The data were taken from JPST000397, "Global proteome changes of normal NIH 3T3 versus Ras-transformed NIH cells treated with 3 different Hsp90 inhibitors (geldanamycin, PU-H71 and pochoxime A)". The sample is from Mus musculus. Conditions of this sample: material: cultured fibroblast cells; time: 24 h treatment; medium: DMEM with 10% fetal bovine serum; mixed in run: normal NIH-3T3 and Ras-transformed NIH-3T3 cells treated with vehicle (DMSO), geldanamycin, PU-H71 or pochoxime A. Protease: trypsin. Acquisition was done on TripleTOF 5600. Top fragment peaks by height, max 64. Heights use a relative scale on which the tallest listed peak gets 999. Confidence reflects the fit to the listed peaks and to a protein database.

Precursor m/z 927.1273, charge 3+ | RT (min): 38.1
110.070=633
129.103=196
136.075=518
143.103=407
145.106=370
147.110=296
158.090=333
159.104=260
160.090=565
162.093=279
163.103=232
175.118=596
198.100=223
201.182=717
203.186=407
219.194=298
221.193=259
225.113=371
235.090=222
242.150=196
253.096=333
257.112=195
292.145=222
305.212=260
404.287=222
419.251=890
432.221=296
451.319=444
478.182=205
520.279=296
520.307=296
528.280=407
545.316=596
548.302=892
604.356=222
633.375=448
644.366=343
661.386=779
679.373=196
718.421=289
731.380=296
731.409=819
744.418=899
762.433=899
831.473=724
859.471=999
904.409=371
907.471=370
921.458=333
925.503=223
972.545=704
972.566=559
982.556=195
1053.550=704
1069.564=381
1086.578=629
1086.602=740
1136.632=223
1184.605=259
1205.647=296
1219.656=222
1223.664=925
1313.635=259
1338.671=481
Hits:
1. (+304.21)-NELTYQMEQDHNLQSVLQER (prob. 0.99)
Modified residues: an iTRAQ 8-plex tag on the N-terminus | Elemental formula: C110[13C]7H187N34[15N]O41S | Matched intensity: 59% | Bond coverage: 17 of 19 | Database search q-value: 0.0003 | Source protein: ATP-dependent RNA helicase A (Dhx9, O70133) | Protein positions: 368-387 | Measured neutral mass: 2778.360 Da | Order taken from the database: V16-L17, Q18-E19
Peak identities: 175.12 is y1, 432.22 is y3, 644.37 is y5, 731.41 is y6, 859.47 is y7, 972.55 is y8, 1086.58 is y9, 1223.66 is y10, 1338.67 is y11, 419.25 is b1, 548.30 is b2, 661.39 is b3, 762.43 is b4, 925.50 is b5, 1053.55 is b6, 1184.61 is b7, 1313.64 is b8, 904.41 is b12^2, 158.09 is y1-NH3, 528.28 is y4-NH3, 1069.56 is y9-NH3, 1205.65 is y10-H2O, 744.42 is b4-H2O, 907.47 is b5-H2O, 520.31 is a2, 633.38 is a3, 921.46 is parent-NH3^3, 242.15 is int. LQ, 110.07 is Imm-H, 136.08 is Imm-Y, 305.21 is cleaved tag